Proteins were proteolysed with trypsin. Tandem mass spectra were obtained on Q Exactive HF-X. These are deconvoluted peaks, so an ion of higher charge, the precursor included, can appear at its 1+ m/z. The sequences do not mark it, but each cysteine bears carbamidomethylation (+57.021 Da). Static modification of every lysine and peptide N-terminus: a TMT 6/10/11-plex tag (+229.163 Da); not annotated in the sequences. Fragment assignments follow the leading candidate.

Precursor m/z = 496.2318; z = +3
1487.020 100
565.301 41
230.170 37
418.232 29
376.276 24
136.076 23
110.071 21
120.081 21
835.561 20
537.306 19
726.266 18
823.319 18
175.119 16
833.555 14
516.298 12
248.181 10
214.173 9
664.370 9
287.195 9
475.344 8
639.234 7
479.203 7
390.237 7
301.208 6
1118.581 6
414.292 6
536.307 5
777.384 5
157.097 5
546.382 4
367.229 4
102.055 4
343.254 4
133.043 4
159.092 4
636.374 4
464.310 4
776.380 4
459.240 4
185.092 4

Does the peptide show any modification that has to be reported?
The answer is no.

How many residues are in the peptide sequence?
Peptide length = 11 residues.

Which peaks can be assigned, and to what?
y1 at 175.12, y4 at 479.20, y5 at 639.23, y6 at 726.27, y7 at 823.32, b1 at 287.20, b2 at 418.23, b3 at 565.30, b4 at 664.37, a2 at 390.24, a3 at 537.31, a4 at 636.37, Imm-F at 120.08, Imm-C(cam) at 133.04, intact tag at 230.17

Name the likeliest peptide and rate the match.
GMFVPSCSGCR 0.99

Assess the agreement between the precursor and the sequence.
The expected m/z is 496.2316, making the error +0.4 ppm.

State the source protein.
Natural resistance-associated macrophage protein 2 (SLC11A2, P49281), residues 239 to 249.

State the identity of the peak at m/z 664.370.
At m/z 664.370: b4, corresponding to the first 4 residues (GMFV), charge 1+.

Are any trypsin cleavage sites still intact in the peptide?
No missed sites.